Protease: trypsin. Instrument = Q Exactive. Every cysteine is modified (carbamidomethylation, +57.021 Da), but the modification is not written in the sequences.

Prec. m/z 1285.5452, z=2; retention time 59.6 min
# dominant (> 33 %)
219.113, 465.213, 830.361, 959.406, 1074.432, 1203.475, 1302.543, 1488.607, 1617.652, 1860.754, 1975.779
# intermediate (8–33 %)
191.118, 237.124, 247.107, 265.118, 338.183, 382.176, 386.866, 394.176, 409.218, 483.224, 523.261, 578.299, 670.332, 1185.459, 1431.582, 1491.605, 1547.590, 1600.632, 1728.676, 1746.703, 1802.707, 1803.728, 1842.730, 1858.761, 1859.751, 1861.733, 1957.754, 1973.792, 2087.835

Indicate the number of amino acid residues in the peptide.
22 amino acid residues.

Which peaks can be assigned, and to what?
191.12 -> a2, 219.11 -> b2, 237.12 -> int(YT-CO), 247.11 -> int(YT-H2O), 265.12 -> int(YT), 338.18 -> y2, 382.18 -> b3, 409.22 -> y3, 465.21 -> b4-H2O, 483.22 -> b4, 523.26 -> y4, 578.30 -> b5-H2O, 670.33 -> y5, 830.36 -> y6, 959.41 -> y7, 1074.43 -> y8, 1185.46 -> y9-H2O, 1203.48 -> y9, 1302.54 -> y10, 1431.58 -> y11, 1488.61 -> y12, 1600.63 -> y13-NH3, 1617.65 -> y13, 1728.68 -> y14-NH3, 1842.73 -> y16-NH3, 1859.75 -> y16, 1957.75 -> y17-NH3

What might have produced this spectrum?
AFYTIDGGQEGEVEDECFNAYR
Assignment confidence: 99%

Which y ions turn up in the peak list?
y2, y3, y4, y5, y6, y7, y8, y9, y10, y11, y12, y13 and y16.